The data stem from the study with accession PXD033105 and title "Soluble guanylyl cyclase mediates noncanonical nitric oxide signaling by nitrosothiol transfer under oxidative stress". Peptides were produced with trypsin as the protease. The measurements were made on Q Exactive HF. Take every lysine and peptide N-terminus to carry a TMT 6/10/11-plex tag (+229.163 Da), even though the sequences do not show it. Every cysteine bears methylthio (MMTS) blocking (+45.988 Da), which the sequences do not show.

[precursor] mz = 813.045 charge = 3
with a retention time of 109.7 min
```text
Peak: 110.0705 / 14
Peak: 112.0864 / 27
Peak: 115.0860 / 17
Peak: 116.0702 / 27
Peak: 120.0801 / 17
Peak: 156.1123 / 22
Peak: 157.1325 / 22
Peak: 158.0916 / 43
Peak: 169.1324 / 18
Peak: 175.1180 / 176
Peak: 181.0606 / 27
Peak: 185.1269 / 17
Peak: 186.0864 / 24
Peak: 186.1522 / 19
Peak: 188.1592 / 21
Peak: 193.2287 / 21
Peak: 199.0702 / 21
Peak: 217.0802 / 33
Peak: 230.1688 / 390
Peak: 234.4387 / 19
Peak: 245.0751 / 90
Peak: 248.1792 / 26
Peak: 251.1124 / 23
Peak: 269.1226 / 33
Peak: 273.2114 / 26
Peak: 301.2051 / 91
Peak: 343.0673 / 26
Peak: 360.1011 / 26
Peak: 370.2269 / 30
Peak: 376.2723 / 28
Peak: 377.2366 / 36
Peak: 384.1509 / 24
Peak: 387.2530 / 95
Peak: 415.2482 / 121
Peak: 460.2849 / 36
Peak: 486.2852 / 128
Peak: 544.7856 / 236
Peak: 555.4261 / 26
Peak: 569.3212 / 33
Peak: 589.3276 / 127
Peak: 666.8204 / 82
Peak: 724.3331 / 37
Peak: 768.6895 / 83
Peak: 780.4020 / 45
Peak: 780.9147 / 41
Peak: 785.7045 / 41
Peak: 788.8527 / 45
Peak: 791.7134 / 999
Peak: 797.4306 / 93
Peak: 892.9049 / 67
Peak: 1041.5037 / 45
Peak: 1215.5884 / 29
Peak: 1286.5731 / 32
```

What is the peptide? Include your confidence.
ANAM[Oxidation]LDEDEDERVDETALR
Conf.: 99%
Next best: n/a

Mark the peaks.
- 791.7134: precursor-64(3+)
- 230.1688: intact tag
- 544.7856: y9(2+)
- 175.1180: y1
- 486.2852: b3
- 589.3276: y5
- 415.2482: b2
- 387.2530: a2
- 797.4306: b6-64
- 301.2051: b1
- 666.8204: y11(2+)
- 1041.5037: b8-64
- 788.8527: y13(2+)
- 158.0916: y1-17
- 724.3331: y12(2+)
- 460.2849: y4
- 569.3212: b4-64
- 112.0864: R-17 immonium
- 360.1011: DED internal
- 273.2114: a1

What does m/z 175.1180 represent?
m/z 175.1180 is due to y1, that is, the last residue (R), charge 1+.